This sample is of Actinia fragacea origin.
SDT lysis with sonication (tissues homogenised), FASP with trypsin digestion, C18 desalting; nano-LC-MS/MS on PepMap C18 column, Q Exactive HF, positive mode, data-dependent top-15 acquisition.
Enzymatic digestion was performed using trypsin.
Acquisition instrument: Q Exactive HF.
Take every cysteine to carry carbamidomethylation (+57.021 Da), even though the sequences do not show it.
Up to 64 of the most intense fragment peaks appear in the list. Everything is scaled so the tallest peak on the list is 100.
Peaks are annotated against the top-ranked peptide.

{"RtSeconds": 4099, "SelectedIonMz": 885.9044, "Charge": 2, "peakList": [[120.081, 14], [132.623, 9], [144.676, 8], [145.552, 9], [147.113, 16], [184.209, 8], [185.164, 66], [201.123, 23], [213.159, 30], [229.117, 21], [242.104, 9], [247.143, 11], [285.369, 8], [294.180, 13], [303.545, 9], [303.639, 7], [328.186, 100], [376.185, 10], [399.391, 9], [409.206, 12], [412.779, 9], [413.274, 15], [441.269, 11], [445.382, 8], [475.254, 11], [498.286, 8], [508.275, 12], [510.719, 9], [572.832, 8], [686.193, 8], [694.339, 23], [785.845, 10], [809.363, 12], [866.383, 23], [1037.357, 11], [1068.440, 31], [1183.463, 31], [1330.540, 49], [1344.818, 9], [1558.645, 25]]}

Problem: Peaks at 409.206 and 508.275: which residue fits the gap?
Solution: Gap: 99.069 | Match: valine (V) | Residue mass: 99.068

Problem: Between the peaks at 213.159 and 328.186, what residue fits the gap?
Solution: The observed gap, 115.027, agrees with the residue mass of aspartate (D), 115.027.

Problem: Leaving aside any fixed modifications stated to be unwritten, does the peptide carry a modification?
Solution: Yes, the peptide bears deamidation on N10.

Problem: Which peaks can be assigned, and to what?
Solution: 147.113 = y1 +K, 294.180 = y2 +F, 409.206 = y3 +D, 508.275 = y4 +V, 694.339 = y6 +GE, 809.363 = y7 +N[+0.9840], 866.383 = y8 +G, 1068.440 = y10 +SD, 1183.463 = y11 +D, 1330.540 = y12 +F, 1558.645 = y14 +DI, 213.159 = b2 +VI, 328.186 = b3 +D, 441.269 = b4 +I, 185.164 = a2, 413.274 = a4, 201.123 = ID-CO internal, 229.117 = ID internal, 376.185 = DIF internal, 120.081 = immonium F

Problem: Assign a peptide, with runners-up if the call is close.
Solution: VIDIFDSDGN[+0.9840]GEVDFK (99%)

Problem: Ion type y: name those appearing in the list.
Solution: y1, y2, y3, y4, y6, y7, y8, y10, y11, y12 and y14.

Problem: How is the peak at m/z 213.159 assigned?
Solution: The m/z 213.159 peak is b2, meaning the first 2 residues (VI), charge 1+.

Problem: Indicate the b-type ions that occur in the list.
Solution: b2, b3 and b4.

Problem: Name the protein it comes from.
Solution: Calcineurin subunit B type 1 (LOC116295216, A0A6P8HR40, Actinia tenebrosa), residues 58 to 73; it is shared, with other genes numbering 1.